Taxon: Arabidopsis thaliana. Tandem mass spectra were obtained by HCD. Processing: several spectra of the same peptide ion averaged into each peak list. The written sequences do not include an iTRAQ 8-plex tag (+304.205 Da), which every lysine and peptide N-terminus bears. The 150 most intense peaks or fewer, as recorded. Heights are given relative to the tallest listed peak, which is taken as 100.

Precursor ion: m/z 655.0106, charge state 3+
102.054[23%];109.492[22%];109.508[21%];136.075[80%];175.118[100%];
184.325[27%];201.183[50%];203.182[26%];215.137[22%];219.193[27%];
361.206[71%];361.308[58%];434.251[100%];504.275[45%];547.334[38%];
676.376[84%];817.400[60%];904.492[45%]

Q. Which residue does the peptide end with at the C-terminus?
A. Arginine, i.e. R.

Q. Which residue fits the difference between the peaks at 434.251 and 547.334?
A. Peak-to-peak difference 113.083; matches leucine or isoleucine (L/I), residue mass 113.084.

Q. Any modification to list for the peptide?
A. No, there is none to report.

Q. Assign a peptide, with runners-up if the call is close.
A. EIEIDIEPTDTIDR
Probability: 0.99

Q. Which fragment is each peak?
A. 175.118 = y1; 504.275 = y4; 817.400 = y7; 434.251 = b1; 547.334 = b2; 676.376 = b3; 904.492 = b5; 215.137 = TI internal; 102.054 = imm E

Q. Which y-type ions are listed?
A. y1, y4 and y7.